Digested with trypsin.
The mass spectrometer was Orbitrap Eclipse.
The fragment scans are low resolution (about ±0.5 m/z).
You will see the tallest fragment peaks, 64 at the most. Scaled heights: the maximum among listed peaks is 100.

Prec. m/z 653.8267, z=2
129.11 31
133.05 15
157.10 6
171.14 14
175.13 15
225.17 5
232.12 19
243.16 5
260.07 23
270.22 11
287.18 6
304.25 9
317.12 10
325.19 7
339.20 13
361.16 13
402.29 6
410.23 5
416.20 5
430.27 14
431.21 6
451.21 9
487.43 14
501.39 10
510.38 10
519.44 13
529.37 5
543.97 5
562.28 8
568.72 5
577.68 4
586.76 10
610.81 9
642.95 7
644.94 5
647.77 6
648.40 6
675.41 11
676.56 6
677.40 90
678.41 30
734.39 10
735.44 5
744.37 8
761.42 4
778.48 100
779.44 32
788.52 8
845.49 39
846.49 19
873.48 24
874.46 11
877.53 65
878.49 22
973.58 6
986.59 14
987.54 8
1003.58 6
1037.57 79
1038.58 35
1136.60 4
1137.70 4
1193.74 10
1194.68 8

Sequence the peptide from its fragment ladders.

The precursor, m/z 653.8267 with charge state 2+, has neutral mass 1305.639 Da.

y ladder, read from the C-terminal end, beginning with water plus a proton (19.018):
y1 175.13: +156.11 = R
y2 304.25: +129.12 = E
y3 451.21: +146.96 = F
y5 677.40: +226.19 = a gap consistent with E + P, or L/I + L/I
y6 778.48: +101.08 = T
y7 877.53: +99.05 = V
y8 1037.57: +160.04 = C(+57.02)
y9 1136.60: +99.03 = V
y10 1193.74: +57.14 = G
End of the y ladder to MH+: 112.91 = L/I

The b series is read from the N-terminus and starts from a proton (1.007):
b2 171.14: +170.13 = a gap consistent with A + V, or G + L/I
b3 270.22: +99.08 = V
b4 430.27: +160.05 = C(+57.02)
b5 529.37: +99.10 = V
b? 1003.58: +474.21 = a stretch of undetermined residues
From the final b ion to the whole peptide (MH+ minus water): 285.06 = a gap consistent with E + R, or V + W

These steps get as far as LGVC[Carbamidomethyl]VT<gap 226.19>FER, leaving the gaps open. Leu and Ile weigh the same, so both are written L.

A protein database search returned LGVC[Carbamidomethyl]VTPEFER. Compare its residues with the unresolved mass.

Gap 226.19 -> PE (226.095)
The peptide's calculated mass is 1305.639 Da.

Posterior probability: 99%
Peaks accounted for: [(175.13, "y(1)"), (304.25, "y(2)"), (451.21, "y(3)"), (677.40, "y(5)"), (339.20, "y(5)++"), (778.48, "y(6)"), (877.53, "y(7)"), (1037.57, "y(8)"), (519.44, "y(8)++"), (1136.60, "y(9)"), (1193.74, "y(10)"), (171.14, "b(2)"), (270.22, "b(3)"), (430.27, "b(4)"), (529.37, "b(5)"), (1003.58, "b(9)"), (157.10, "y(1)-H2O"), (287.18, "y(2)-NH3"), (562.28, "y(4)-H2O"), (761.42, "y(6)-NH3"), (510.38, "y(8)-H2O++"), (402.29, "a(4)"), (501.39, "a(5)"), (644.94, "precursor-H2O++"), (678.41, "y(5) isotope"), (779.44, "y(6) isotope"), (878.49, "y(7) isotope"), (1038.58, "y(8) isotope"), (1194.68, "y(10) isotope")]